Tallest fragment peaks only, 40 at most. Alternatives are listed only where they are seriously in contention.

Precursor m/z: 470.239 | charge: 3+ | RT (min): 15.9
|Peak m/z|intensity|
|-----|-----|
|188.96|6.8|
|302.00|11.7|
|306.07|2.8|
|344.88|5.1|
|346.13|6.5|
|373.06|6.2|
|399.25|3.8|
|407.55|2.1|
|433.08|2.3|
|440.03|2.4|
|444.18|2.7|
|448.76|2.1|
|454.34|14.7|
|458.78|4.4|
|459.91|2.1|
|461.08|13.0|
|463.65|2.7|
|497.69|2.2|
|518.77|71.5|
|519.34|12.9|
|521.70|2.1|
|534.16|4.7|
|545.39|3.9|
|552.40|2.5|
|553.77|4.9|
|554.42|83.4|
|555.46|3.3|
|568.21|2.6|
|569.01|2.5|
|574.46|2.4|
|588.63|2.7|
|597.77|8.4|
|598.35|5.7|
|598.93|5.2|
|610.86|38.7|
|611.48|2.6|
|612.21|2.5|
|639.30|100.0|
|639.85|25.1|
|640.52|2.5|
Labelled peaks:
* 188.96 = b(2)+
* 302.00 = b(3)+
* 373.06 = b(4)+
* 461.08 = y(9)-H2O++
* 518.77 = y(10)++
* 554.42 = y(11)++
* 568.21 = b(12)++
* 610.86 = y(12)++
* 612.21 = b(7)+
* 639.30 = y(13)++
Proposed peptide: MGIAPAAADHEAVR
How sure: almost certain
Mods: none; Molecular formula: C59H97N19O19S; Protein: Endonuclease 3 (nthA1, Q9HS56); Order not fixed by the main ion series: P5-A7, A8-A12, V13-R14

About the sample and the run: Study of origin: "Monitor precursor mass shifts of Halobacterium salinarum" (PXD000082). Species in the dataset: Halobacterium salinarum and Homo sapiens. Conditions of this sample: strain: NRC-1; material: gas vesicle-depleted cell lysate; medium: complex Halobacterium medium with trace metals (CM+). enzyme=trypsin. Which instrument and fragmentation? LTQ Orbitrap and CID. Fragments were measured at unit resolution, so match them within 0.5 m/z.